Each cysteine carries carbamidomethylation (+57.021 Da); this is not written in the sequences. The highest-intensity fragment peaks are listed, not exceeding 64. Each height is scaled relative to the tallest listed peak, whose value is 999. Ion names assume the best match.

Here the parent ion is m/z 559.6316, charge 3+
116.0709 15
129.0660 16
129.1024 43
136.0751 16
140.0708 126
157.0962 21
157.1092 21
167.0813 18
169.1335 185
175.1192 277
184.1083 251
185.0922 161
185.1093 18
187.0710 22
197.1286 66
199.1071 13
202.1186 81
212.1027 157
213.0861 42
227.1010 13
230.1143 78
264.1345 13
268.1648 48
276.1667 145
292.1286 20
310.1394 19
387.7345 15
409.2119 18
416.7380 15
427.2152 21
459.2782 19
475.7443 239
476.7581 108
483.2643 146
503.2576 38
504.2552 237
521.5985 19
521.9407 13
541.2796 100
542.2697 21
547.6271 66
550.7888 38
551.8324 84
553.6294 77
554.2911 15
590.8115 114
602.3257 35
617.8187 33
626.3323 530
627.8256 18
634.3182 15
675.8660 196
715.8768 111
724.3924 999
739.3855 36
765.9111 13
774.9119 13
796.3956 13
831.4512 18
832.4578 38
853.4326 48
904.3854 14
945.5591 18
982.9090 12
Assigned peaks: 175.1192 y1 +R | 459.2782 y3 +QR | 476.7581 y7²⁺ | 541.2796 y8²⁺ +E | 590.8115 y9²⁺ +V | 626.3323 y10²⁺ +A | 675.8660 y11²⁺ +V | 724.3924 y12²⁺ +P | 483.2643 y12³⁺ | 774.9119 y13²⁺ +T | 230.1143 b2 +QT | 157.1092 y1-H2O | 617.8187 y10-NH3²⁺ | 715.8768 y12-NH3²⁺ | 765.9111 y13-H2O²⁺ | 212.1027 b2-H2O | 213.0861 b2-NH3 | 310.1394 b3-NH3 | 409.2119 b4-NH3 | 202.1186 a2 | 553.6294 precursor-H2O³⁺ | 169.1335 internal PV-CO | 197.1286 internal PV | 199.1071 internal TP | 268.1648 internal PVA
Match: QTPVAVEHQVEQRR
Match probability: 0.99
Mods: none; Molecular formula: C70H117N25O23; Calculated mass: 1675.8754 Da; Intensity explained: 64%; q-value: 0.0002; Protein's organism: Frankia alni; Measured neutral mass: 1675.873 Da; Residues whose order the peaks leave open: H8-E11, Q12-R13

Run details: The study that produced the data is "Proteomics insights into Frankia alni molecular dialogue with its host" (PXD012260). The analysed material came from Frankia alni ACN14a. Recorded for this sample: strain: ACN14a. Proteins were digested with trypsin. Spectra were acquired on Q Exactive.